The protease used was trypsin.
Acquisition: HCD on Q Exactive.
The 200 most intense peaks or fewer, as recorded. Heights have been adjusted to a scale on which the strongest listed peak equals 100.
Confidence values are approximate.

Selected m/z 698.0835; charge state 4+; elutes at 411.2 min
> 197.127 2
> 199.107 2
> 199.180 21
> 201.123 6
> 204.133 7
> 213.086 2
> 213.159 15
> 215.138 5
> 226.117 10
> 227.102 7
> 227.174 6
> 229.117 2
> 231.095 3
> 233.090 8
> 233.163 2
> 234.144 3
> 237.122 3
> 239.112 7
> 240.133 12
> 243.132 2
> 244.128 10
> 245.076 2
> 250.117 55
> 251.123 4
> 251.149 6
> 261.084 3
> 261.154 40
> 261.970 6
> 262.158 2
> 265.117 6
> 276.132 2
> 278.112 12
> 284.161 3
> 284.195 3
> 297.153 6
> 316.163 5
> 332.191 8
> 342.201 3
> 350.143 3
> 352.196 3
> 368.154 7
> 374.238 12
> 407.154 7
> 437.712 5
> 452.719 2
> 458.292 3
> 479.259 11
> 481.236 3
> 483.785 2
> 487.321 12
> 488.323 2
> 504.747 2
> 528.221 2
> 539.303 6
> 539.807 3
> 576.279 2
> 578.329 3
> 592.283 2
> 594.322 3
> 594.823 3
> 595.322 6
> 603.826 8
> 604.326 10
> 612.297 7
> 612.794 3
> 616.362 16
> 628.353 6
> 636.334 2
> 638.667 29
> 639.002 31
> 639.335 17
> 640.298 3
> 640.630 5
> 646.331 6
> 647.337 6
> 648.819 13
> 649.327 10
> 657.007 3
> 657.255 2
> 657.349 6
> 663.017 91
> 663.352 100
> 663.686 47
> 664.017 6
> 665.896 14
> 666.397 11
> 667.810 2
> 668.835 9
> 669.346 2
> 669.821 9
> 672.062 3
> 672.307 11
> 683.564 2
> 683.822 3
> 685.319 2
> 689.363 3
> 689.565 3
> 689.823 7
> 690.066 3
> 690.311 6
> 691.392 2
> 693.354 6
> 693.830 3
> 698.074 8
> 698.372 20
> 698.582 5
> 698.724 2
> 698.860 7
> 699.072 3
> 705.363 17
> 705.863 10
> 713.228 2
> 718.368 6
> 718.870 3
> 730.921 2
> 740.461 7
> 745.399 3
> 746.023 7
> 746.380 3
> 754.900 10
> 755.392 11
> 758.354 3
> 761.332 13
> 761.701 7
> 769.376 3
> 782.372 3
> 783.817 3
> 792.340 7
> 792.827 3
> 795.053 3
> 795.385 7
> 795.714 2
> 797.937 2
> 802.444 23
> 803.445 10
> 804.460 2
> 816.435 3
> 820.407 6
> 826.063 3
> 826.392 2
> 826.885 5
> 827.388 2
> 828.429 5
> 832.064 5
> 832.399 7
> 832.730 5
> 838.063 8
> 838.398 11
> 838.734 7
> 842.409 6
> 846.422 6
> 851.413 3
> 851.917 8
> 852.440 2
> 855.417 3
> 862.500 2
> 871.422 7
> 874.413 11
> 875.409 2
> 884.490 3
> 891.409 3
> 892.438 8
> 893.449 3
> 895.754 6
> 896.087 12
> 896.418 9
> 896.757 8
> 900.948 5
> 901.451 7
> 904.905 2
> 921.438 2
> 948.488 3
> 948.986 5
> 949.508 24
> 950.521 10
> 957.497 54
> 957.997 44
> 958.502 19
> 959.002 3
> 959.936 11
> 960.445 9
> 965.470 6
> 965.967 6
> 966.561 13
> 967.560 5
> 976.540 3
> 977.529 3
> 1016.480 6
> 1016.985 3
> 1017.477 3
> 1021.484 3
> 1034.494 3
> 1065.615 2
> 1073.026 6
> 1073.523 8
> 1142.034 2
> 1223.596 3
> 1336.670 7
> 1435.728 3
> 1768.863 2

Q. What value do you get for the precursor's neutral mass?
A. Take the m/z, subtract 1.00728, multiply what remains by 4, and you get 2788.305 Da.

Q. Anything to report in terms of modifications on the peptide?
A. No modification to report.

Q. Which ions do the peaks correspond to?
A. 204.133 -> y2 +GK, 261.154 -> y3 +G, 374.238 -> y4 +L, 487.321 -> y5 +L, 616.362 -> y6 +E, 802.444 -> y7 +W, 949.508 -> y8 +F, 539.303 -> y9^2+ +K, 603.826 -> y10^2+ +E, 769.376 -> y13^2+ +SED, 826.885 -> y14^2+ +D, 891.409 -> y15^2+ +E, 959.936 -> y16^2+ +H, 640.298 -> y16^3+, 1016.480 -> y17^2+ +I, 1073.026 -> y18^2+ +L, 795.053 -> y20^3+ +TH, 838.063 -> y21^3+ +E, 278.112 -> b2 +NY, 407.154 -> b3 +E, 871.422 -> b7, 504.747 -> b8^2+ +H, 244.128 -> y3-NH3, 594.823 -> y10-H2O^2+, 261.084 -> b2-NH3, 783.817 -> b13-NH3^2+, 250.117 -> a2, 698.074 -> precursor^4+, 284.195 -> internal LLG, 350.143 -> internal ETH-H2O, 352.196 -> internal THL, 368.154 -> internal ETH, 481.236 -> internal ETHL, 576.279 -> internal FWEL, 251.123 -> a2 isotope, 262.158 -> y3 isotope, 488.323 -> y5 isotope, 539.807 -> y9^2+ isotope, 604.326 -> y10^2+ isotope, 640.630 -> y16^3+ isotope, 795.385 -> y20^3+ isotope, 795.714 -> y20^3+ 2nd isotope, 803.445 -> y7 isotope, 827.388 -> y14^2+ isotope, 838.398 -> y21^3+ isotope, 838.734 -> y21^3+ 2nd isotope, 960.445 -> y16^2+ isotope, 1016.985 -> y17^2+ isotope, 1073.523 -> y18^2+ isotope

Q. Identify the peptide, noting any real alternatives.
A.
1) NYETHLIHEDSEDEKFWELLGGK (prob. 0.99)

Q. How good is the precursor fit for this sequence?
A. Since the calculated m/z is 698.0818, the error works out to +2.5 ppm.